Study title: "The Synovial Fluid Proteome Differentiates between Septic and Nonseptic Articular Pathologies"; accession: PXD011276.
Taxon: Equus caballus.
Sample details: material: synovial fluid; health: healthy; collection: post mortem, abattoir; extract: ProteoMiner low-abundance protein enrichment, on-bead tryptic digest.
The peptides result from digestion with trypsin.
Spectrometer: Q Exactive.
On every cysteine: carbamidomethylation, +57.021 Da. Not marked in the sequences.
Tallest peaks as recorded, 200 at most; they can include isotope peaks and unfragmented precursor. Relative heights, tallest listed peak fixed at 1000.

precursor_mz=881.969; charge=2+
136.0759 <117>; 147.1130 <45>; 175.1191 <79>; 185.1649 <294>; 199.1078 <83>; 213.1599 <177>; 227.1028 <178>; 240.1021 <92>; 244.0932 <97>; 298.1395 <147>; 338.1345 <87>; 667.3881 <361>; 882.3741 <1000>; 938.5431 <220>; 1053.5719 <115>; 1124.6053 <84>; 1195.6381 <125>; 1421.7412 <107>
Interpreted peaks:
| m/z | ion |
|---|---|
| 175.1191 | y1 |
| 185.1649 | a2 |
| 199.1078 | EP-28 internal |
| 213.1599 | b2 |
| 227.1028 | EP internal |
| 244.0932 | ADG internal |
| 298.1395 | PEA internal |
| 667.3881 | y6 |
| 938.5431 | y9 |
| 1053.5719 | y10 |
| 1124.6053 | y11 |
| 1195.6381 | y12 |
| 1421.7412 | y14 |
Peptide call: LVEPEAADGTLPGQPIR
Chance of being right: 0.99
Matched intensity: 61% | Neutral mass: 1761.923 Da | Order not fixed by the main ion series: L1-V2, P4-E5, G9-L11, P12-I16